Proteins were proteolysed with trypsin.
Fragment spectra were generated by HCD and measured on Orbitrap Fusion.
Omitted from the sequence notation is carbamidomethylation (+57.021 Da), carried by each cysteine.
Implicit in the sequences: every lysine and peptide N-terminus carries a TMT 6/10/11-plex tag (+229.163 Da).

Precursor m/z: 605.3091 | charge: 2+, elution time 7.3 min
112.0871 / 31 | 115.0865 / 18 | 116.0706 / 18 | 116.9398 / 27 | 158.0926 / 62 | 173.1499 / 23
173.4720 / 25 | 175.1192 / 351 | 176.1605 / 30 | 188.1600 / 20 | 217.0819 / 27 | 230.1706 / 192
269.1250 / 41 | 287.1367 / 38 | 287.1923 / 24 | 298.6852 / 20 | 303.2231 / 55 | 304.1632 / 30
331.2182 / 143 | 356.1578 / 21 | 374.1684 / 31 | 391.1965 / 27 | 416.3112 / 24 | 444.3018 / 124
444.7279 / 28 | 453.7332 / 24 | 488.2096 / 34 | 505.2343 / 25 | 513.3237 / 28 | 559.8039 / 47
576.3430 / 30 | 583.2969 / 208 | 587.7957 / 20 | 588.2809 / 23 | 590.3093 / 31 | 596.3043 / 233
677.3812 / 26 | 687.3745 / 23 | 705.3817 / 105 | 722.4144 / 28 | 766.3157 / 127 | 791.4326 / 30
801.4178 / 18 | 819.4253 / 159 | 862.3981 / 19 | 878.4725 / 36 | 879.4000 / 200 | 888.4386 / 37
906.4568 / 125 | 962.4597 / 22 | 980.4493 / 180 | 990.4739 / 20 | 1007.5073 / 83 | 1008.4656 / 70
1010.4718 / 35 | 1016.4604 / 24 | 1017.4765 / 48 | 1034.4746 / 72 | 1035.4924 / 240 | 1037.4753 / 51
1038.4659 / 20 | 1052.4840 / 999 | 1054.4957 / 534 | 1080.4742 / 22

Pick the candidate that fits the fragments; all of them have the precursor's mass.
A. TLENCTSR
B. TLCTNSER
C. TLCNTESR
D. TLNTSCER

(B)

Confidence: secure
Peaks accounted for:
175.12	y(1)
304.16	y(2)
391.20	y(3)
505.23	y(4)
766.32	y(6)
879.40	y(7)
331.22	b(1)
444.30	b(2)
705.38	b(4)
819.43	b(5)
906.46	b(6)
1035.49	b(7)
158.09	y(1)-NH3
287.14	y(2)-NH3
374.17	y(3)-NH3
488.21	y(4)-NH3
687.37	b(4)-H2O
801.42	b(5)-H2O
888.44	b(6)-H2O
303.22	a(1)
416.31	a(2)
576.34	a(3)
791.43	a(5)
1007.51	a(7)
596.30	prec-H2O²⁺
217.08	SE internal
112.09	imm R-NH3
230.17	intact tag